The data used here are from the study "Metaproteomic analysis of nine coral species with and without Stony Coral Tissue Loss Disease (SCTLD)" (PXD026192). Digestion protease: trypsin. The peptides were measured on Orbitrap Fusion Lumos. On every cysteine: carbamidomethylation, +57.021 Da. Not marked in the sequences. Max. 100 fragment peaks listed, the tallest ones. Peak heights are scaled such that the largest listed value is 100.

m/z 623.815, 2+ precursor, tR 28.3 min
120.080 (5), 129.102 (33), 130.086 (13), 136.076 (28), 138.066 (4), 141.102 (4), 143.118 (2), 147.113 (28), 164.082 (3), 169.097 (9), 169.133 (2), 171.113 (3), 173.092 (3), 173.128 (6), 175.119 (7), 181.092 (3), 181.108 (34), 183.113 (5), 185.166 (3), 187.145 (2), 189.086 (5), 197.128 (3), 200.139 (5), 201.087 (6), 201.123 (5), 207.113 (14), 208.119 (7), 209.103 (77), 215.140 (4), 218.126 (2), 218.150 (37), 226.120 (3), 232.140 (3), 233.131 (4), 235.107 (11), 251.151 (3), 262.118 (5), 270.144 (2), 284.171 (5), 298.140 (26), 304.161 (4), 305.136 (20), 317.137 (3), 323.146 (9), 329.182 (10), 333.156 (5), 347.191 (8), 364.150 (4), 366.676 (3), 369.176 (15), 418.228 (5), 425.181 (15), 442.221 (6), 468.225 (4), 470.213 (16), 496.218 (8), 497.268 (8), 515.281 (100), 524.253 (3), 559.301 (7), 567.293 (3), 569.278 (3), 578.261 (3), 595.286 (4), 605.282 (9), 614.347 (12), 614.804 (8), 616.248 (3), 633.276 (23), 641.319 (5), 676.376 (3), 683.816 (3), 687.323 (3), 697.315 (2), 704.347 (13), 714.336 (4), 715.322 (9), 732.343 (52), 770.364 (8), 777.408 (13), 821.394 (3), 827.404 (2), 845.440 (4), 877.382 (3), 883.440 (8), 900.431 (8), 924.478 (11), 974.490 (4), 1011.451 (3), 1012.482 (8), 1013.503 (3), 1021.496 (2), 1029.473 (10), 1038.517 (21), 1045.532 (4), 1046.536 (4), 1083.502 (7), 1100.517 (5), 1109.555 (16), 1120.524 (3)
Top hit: HANFYVPAEAK [almost certain]
Chemical formula: C58H83N15O16 | Cleavages seen: 10 of 10 | Measured neutral mass: 1245.615 Da | Order not shown by the fragments: none
Fragment annotation: 515.28 is y5, 209.10 is b2, 732.34 is b6, 218.15 is y2, 181.11 is a2, 129.10 is y1-H2O, 147.11 is y1, 136.08 is imm. Y, 298.14 is int PAE, 633.28 is b5, 1038.52 is y9, 305.14 is b3-H2O, 470.21 is b4, 1109.56 is y10, 425.18 is int NFY, 369.18 is int PAEA, 704.35 is a6, 130.09 is y1-NH3, 777.41 is y7, 614.35 is y6, 924.48 is y8, 329.18 is y3-H2O, 1029.47 is b9, 169.10 is int PA, 323.15 is b3, 715.32 is b6-NH3, 605.28 is a5, 347.19 is y3, 900.43 is b8, 614.80 is prec-H2O^2, 497.27 is y5-H2O, 496.22 is int ANFY, 442.22 is a4, 201.09 is int AE, 200.14 is y2-H2O, 333.16 is int ANF, 1100.52 is b10, 418.23 is y4, 262.12 is int NF, 120.08 is imm. F, 201.12 is y2-NH3, 714.34 is b6-H2O, 141.10 is int PA-CO, 366.68 is b6^2, 173.09 is int AE-CO, 616.25 is b5-NH3, 1011.45 is b9-H2O, 197.13 is int VP, 317.14 is b5^2, 1021.50 is y9-NH3, 169.13 is int VP-CO